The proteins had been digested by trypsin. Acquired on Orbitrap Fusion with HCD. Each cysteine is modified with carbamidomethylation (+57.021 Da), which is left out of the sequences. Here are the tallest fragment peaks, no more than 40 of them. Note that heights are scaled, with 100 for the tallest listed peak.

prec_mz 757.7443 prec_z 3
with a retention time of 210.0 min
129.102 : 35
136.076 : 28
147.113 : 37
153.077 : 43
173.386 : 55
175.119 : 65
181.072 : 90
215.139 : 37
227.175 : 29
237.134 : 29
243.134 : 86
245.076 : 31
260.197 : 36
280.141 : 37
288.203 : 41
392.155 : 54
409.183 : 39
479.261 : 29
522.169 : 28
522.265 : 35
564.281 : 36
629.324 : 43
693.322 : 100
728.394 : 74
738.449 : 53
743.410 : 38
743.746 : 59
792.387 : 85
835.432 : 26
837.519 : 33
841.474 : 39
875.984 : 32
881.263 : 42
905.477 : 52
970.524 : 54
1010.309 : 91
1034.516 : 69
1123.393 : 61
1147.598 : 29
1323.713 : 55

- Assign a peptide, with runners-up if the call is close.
  (carb)-HVEIIEAIDEELVHEIVLK
Est. probability: 0.90

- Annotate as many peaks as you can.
  b1 = 181.072, y11 = 1323.713, y6 = 738.449, a1 = 153.077, b3 = 409.183, b2 = 280.141, y1 = 147.113, y2 = 260.197, b4 = 522.265, y1-H2O = 129.102, y7 = 837.519, ELVH internal = 479.261, b7 = 835.432

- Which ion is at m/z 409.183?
  The peak at m/z 409.183 is assigned to b3, which represents the first 3 residues (HVE), charge 1+.

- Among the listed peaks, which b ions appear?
  b1, b2, b3, b4 and b7.

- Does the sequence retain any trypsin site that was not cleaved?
  It has none.